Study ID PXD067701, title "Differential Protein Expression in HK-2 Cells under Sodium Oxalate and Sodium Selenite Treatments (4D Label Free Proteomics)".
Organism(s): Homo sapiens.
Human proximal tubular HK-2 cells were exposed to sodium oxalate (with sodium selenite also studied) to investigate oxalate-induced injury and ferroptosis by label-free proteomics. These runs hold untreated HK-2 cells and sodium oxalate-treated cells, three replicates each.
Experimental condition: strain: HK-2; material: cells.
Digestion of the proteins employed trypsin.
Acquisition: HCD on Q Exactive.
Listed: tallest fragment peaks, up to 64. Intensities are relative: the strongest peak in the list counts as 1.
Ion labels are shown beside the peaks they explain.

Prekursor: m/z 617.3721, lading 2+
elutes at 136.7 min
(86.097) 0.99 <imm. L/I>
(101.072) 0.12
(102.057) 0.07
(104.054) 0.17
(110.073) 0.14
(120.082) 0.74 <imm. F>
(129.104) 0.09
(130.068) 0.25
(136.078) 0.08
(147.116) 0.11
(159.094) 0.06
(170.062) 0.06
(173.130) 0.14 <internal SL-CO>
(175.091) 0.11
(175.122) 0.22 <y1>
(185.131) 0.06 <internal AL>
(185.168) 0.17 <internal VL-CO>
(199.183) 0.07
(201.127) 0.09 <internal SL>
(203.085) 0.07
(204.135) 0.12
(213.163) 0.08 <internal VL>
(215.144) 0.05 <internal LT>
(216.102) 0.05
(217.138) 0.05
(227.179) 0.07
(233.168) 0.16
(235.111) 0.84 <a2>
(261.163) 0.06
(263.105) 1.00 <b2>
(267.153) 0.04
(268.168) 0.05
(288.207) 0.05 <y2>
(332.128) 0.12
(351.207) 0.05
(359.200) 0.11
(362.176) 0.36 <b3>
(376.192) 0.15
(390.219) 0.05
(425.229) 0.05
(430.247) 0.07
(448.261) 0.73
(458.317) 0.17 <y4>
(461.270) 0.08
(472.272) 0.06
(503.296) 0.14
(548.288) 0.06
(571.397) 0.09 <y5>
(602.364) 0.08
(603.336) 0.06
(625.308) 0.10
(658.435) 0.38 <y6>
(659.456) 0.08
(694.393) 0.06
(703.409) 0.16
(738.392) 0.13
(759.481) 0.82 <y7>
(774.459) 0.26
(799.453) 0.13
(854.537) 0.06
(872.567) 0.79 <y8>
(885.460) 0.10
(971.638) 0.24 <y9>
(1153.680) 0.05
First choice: DFVLTSLVALR
Confidence: very high, 99%
Elemental formula: C57H96N14O16; Calculated monoisotopic mass: 1232.7129 Da; Matched intensity: 60%; Bonds covered: 8 of 10; From protein: Regulator of microtubule dynamics protein 3 (RMDN3, Q96TC7); Taxon: Homo sapiens; Residues whose order the peaks leave open: D1-F2, V8-A9